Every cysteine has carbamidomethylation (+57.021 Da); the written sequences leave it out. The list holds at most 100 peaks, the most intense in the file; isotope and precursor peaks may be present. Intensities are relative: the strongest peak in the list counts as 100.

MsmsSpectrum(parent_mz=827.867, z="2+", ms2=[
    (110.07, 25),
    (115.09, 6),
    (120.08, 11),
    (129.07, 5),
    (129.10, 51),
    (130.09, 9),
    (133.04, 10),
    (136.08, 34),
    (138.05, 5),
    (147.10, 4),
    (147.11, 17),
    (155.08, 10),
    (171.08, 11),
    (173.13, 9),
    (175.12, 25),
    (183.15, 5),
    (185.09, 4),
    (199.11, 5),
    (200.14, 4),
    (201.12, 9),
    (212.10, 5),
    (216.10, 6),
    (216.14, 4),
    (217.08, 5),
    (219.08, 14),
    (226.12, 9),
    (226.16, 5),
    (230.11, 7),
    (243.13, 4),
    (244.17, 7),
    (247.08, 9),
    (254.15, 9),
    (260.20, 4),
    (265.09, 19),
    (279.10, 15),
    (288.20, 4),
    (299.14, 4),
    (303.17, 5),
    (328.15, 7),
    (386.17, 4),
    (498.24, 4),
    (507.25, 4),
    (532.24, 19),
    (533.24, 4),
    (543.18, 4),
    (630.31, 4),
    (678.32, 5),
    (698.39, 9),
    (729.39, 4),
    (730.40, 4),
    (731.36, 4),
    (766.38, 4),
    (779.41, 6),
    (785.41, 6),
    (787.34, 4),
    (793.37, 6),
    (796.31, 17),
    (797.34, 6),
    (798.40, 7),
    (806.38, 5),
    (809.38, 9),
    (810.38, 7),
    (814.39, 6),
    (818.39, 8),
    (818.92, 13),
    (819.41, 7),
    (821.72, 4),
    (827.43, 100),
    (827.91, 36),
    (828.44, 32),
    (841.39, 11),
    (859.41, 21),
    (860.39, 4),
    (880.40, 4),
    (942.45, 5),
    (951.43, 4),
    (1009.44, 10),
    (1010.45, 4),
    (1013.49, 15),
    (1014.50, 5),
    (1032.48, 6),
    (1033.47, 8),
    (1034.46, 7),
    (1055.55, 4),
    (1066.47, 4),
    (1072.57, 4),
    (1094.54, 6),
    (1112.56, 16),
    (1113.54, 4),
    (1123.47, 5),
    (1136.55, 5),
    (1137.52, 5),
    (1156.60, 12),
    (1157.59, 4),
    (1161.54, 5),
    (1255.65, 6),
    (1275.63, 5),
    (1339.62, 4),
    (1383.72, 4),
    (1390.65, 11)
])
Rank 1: GATSSKPETPGVYDMD, probability 0.99
Modifications: none | Monoisotopic mass: 1653.7192 Da | Explained intensity: 26% | Backbone bonds with an ion: 8 of 15 | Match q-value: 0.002
Peaks accounted for:
- y2, 265.09
- y4, 543.18
- y7, 796.31
- y10, 1123.47
- b2, 129.07
- b3, 230.11
- b9, 859.41
- b11, 1013.49
- b11++, 507.25
- b12, 1112.56
- b13, 1275.63
- b14, 1390.65
- y2-H2O, 247.08
- b3-H2O, 212.10
- b4-H2O, 299.14
- b5-H2O, 386.17
- b9-H2O, 841.39
- b11-H2O++, 498.24
- b12-H2O, 1094.54
- internal PGV, 254.15
- internal PET, 328.15
- internal PGVYD, 532.24
- immonium Y, 136.08
- internal PGVYD iso1, 533.24
- b11 iso1, 1014.50

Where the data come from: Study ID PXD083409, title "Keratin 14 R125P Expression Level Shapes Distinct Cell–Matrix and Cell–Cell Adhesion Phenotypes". Species: Homo sapiens. Recorded for this sample: material: integrin adhesion complexes from keratinocytes; time: 72 h culture; extract: DTBP-crosslinked integrin adhesion complex isolation, in-gel trypsin digestion. Peptides were generated by digestion with trypsin. These spectra were measured on Q Exactive HF.